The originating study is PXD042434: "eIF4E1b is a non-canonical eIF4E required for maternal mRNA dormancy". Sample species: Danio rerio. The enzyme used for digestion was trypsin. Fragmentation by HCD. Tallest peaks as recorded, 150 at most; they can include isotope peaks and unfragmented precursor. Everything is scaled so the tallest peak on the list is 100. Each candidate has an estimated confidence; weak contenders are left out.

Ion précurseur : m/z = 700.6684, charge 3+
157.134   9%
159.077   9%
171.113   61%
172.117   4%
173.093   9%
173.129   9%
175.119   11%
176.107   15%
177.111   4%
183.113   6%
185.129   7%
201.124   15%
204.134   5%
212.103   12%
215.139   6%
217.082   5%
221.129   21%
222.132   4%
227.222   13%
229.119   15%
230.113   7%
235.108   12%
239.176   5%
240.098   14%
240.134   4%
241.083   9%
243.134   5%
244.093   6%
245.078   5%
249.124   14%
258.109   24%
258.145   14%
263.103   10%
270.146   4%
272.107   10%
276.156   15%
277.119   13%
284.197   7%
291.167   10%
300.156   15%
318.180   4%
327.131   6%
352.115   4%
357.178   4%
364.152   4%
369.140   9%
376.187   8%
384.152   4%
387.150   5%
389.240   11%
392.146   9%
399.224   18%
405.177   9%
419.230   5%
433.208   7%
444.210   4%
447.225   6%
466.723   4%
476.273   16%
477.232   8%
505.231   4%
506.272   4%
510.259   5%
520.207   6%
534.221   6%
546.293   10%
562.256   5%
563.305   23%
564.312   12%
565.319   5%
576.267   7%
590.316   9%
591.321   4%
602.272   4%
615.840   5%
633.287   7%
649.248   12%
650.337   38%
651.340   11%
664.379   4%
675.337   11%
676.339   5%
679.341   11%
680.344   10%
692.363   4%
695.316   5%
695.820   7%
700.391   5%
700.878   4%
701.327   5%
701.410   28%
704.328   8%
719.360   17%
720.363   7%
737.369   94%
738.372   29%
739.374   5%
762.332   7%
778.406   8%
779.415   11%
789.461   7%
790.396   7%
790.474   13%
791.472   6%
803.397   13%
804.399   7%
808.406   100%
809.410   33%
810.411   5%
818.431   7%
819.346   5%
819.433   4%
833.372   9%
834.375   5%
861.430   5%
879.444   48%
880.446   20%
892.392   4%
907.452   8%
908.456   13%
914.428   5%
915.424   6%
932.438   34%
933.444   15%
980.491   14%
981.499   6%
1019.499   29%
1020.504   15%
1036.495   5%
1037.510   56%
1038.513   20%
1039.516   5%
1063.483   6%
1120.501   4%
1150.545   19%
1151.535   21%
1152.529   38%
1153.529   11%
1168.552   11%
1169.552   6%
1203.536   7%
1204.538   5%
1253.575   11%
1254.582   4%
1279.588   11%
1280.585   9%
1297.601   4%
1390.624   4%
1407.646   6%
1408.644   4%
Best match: VALDFEQEMGTAASSSSLEK
Probability: 99%
PTMs: none; Monoisotopic mass: 2098.9729 Da; Error: +5.0 ppm; Bond coverage: 17 of 19; Neutral mass: 2098.983 Da; Cleavage: one end was not made by the enzyme
Assigned peaks:
  157.134 internal AL-CO
  159.077 internal GT
  171.113 b2
  172.117 b2 13C
  173.093 internal TA
  173.129 internal SL-CO
  183.113 internal SL-H2O
  185.129 internal AL
  201.124 internal SL
  212.103 internal GTA-H2O
  215.139 internal LE-CO
  229.119 internal LD
  230.113 internal GTA
  235.108 internal DF-CO
  240.098 internal EQ-H2O
  243.134 internal LE
  249.124 internal FE-CO
  258.109 internal EQ
  258.145 y2-H2O
  263.103 internal DF
  276.156 y2
  277.119 internal FE
  284.197 b3
  300.156 internal ALD
  369.140 internal EQE-H2O
  376.187 internal LDF
  387.150 internal EQE
  389.240 y3
  392.146 internal DFE
  399.224 b4
  405.177 internal FEQ
  447.225 internal ALDF
  476.273 y4
  505.231 internal LDFE
  510.259 y11-H2O++
  520.207 internal DFEQ
  534.221 internal FEQE
  546.293 b5
  563.305 y5
  564.312 y5 13C
  565.319 y5 13C2
  576.267 y12-NH3++
  650.337 y6
  651.340 y6 13C
  675.337 b6
  676.339 b6 13C
  704.328 y14-H2O++
  719.360 y7-H2O
  720.363 y7-H2O 13C
  737.369 y7
  738.372 y7 13C
  739.374 y7 13C2
  790.396 y8-H2O
  803.397 b7
  804.399 b7 13C
  808.406 y8
  809.410 y8 13C
  810.411 y8 13C2
  861.430 y9-H2O
  879.444 y9
  880.446 y9 13C
  914.428 b8-H2O
  932.438 b8
  933.444 b8 13C
  980.491 y10
  981.499 y10 13C
  1019.499 y11-H2O
  1020.504 y11-H2O 13C
  1037.510 y11
  1038.513 y11 13C
  1039.516 y11 13C2
  1063.483 b9
  1120.501 b10
  1150.545 y12-H2O
  1151.535 y12-NH3
  1168.552 y12
  1169.552 y12 13C
  1203.536 b11-H2O
  1204.538 b11-H2O 13C
  1279.588 y13-H2O
  1280.585 y13-H2O 13C
  1297.601 y13
  1407.646 y14-H2O
  1408.644 y14-H2O 13C